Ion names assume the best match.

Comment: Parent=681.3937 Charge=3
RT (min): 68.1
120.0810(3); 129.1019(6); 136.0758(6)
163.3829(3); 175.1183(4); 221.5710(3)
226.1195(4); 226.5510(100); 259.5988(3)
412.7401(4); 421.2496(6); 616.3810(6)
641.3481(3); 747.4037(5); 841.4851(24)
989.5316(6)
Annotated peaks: 841.4851 = y8, 616.3810 = y6, 989.5316 = b9, 421.2496 = y8^2+, 136.0758 = imm. Y, 747.4037 = b7, 175.1183 = y1, 412.7401 = y8-17^2+, 641.3481 = b12-17^2+
Possible identities:
  YLKGEVGIELVPQGTLVAR (90%)
Modifications: none | Elemental formula: C93H156N24O27 | Mass error: +1.0 ppm | Cleavages seen: 5 of 18 | Measured neutral mass: 2041.159 Da | Stretches of unproven order: Y1-G7, I8-E9, L10-V11, P12-Q13, G14-A18

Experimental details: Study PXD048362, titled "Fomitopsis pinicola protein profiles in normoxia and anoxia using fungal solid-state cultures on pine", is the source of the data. The origin of the sample is Fomitopsis pinicola. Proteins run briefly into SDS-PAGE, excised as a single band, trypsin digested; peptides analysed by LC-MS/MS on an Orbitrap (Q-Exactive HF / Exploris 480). Proteins were cut into peptides with trypsin. Acquisition instrument: Orbitrap Exploris 480.